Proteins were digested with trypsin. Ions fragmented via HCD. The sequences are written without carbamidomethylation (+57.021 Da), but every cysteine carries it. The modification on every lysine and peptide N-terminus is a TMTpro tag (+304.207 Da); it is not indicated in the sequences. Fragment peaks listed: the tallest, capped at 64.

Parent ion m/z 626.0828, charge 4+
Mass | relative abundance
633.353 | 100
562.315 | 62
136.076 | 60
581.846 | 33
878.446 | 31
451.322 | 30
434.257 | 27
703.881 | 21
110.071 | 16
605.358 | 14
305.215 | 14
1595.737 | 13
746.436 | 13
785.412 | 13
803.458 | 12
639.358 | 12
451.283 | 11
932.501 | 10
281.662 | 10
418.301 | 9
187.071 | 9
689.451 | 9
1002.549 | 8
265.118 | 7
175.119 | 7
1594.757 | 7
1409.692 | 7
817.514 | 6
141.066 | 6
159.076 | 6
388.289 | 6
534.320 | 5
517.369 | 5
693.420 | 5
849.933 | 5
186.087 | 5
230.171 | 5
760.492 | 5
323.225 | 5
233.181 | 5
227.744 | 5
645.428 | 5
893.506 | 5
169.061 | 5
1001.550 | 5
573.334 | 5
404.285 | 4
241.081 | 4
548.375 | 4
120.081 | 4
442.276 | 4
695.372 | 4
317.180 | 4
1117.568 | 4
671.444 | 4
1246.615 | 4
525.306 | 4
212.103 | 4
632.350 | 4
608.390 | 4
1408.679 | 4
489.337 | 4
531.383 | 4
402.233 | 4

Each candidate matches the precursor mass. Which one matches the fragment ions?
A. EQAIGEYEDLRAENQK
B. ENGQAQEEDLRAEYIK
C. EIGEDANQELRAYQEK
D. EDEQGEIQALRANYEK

A, namely EQAIGEYEDLRAENQK. Matches (b and y ions) = 16 for A, 3 for B, 2 for C and 2 for D.

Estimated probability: 99%
Fragment matches: y1 +K = 451.322, y3 +NQ = 693.420, y5 +AE = 893.506, y6++ +R = 525.306, y7++ +L = 581.846, y8++ +D = 639.358, y9++ +E = 703.881, y10++ +Y = 785.412, y11++ +E = 849.933, y12++ +G = 878.446, b1 +E = 434.257, b2 +Q = 562.315, b3 +A = 633.353, b4 +I = 746.436, b5 +G = 803.458, b6 +E = 932.501, y7-NH3++ = 573.334, y9-NH3++ = 695.372, a2 = 534.320, a3 = 605.358, internal GE-CO = 159.076, internal GE-H2O = 169.061, internal GE = 187.071, Imm-Y = 136.076, intact tag = 305.215